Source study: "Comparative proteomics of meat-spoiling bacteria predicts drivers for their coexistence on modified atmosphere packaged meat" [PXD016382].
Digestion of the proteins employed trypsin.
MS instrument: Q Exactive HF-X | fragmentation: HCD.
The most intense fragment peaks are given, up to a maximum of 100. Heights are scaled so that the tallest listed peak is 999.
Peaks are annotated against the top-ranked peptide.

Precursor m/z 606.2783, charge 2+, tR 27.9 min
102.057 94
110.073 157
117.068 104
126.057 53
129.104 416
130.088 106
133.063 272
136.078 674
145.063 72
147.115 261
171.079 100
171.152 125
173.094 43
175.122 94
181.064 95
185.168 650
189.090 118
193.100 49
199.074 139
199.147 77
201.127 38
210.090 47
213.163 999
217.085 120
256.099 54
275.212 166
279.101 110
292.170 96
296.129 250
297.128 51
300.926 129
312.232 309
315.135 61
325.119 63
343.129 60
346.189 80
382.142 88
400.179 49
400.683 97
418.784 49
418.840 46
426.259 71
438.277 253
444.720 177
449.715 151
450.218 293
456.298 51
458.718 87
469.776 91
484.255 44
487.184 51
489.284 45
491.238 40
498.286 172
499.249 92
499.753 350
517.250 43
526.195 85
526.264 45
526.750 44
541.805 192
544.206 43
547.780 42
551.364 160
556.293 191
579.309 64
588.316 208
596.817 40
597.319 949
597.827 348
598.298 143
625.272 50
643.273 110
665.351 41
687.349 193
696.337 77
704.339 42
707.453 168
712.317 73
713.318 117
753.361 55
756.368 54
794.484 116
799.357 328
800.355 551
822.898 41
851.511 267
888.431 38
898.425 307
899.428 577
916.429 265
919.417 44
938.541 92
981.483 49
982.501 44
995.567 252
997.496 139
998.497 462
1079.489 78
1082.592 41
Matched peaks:
y1 +N 133.063
y2 +Y 296.129
b6 696.337
b7 +G 753.361
b8 +Y 916.429
b8 2+ 458.718
b9 +Y 1079.489
y2-NH3 279.101
b8-H2O 898.425
b8-H2O 2+ 449.715
a8 888.431
immonium E 102.057
immonium H 110.073
immonium Y 136.078
Call: HKESVN[+0.9840]GYYN [40%]